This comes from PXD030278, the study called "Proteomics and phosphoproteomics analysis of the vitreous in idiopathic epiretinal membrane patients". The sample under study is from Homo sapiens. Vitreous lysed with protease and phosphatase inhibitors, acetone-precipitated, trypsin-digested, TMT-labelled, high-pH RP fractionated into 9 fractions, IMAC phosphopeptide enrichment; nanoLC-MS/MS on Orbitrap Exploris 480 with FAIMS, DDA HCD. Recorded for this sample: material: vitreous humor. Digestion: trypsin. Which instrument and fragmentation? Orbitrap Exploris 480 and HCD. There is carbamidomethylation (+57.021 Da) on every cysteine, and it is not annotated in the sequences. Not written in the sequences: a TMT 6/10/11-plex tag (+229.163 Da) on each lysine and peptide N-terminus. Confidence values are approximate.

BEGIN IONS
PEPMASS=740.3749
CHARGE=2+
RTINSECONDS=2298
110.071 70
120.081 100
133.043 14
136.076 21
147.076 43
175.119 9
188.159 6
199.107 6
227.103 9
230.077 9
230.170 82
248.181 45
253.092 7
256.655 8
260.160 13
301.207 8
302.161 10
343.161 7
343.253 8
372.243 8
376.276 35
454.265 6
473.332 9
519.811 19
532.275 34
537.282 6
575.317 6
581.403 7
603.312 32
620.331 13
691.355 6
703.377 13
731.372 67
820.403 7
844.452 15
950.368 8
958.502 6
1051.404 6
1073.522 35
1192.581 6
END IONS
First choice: AACAQLNDFLQ 99%
Formula: C61[13C]4H103N16[15N]O20S
Calculated mass: 1478.7391 Da
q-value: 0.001
Neutral mass: 1478.735 Da
Peptide ends: one end was not made by the enzyme
Ions assigned: 120.081 is immonium F, 133.043 is immonium C(cam), 147.076 is y1, 230.077 is int(ND), 230.170 is intact tag, 260.160 is y2, 301.207 is b1, 343.161 is int(LND), 372.243 is b2, 532.275 is b3, 575.317 is a4, 603.312 is b4, 703.377 is a5, 731.372 is b5, 844.452 is b6, 958.502 is b7, 1073.522 is b8